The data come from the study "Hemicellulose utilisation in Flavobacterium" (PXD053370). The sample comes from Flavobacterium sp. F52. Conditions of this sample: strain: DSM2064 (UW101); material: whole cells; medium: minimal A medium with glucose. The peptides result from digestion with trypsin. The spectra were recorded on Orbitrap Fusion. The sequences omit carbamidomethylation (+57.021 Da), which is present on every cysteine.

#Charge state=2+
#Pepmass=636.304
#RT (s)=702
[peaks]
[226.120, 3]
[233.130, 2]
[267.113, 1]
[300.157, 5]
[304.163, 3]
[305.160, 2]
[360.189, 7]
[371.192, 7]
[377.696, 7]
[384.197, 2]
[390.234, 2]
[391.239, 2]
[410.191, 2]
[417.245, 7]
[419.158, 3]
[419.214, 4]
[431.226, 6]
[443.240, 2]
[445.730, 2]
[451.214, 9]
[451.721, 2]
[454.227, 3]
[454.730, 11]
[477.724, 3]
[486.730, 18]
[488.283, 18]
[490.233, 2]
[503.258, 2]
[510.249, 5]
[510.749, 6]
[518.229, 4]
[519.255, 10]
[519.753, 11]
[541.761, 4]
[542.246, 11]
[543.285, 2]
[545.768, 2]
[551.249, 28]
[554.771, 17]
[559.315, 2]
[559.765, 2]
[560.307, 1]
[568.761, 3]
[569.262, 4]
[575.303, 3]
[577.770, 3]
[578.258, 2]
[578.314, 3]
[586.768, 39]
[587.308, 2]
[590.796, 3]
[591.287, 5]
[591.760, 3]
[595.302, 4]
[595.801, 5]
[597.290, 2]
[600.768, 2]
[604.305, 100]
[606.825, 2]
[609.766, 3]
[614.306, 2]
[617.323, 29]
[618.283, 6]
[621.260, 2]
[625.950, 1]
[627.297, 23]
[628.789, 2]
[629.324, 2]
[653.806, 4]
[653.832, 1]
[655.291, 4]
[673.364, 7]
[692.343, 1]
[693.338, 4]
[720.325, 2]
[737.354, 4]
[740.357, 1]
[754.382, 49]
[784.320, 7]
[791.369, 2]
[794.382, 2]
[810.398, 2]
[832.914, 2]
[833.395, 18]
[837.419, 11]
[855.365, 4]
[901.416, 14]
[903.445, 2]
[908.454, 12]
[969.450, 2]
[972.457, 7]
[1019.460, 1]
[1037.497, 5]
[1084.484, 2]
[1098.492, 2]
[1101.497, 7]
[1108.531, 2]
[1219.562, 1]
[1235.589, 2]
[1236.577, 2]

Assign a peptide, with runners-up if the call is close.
{"VAEAM[Oxidation]HEAIER": 0.99}

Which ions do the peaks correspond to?
304.163 → y2
417.245 → y3
488.283 → y4
617.323 → y5
754.382 → y6
377.696 → y6++
901.416 → y7
451.214 → y7++
972.457 → y8
486.730 → y8++
1101.497 → y9
551.249 → y9++
586.768 → y10++
300.157 → b3
371.192 → b4
518.229 → b5
655.291 → b6
784.320 → b7
855.365 → b8
737.354 → y6-NH3
837.419 → y7-CH4SO
419.214 → y7-CH4SO++
908.454 → y8-CH4SO
454.730 → y8-CH4SO++
477.724 → y8-H2O++
1037.497 → y9-CH4SO
1084.484 → y9-NH3
519.255 → y9-CH4SO++
542.246 → y9-H2O++
1108.531 → y10-CH4SO
554.771 → y10-CH4SO++
577.770 → y10-H2O++
578.258 → y10-NH3++
454.227 → b5-CH4SO
591.287 → b6-CH4SO
720.325 → b7-CH4SO
791.369 → b8-CH4SO
490.233 → a5
604.305 → precursor-CH4SO++
627.297 → precursor-H2O++
419.158 → int(AEAM[Oxidation])
519.753 → y9-CH4SO++ 13C
Probably co-isolated: NKPYVAPTENTNSTDKK [z=3] - y3 390.234, b4 503.258, y5 578.314, b6 673.364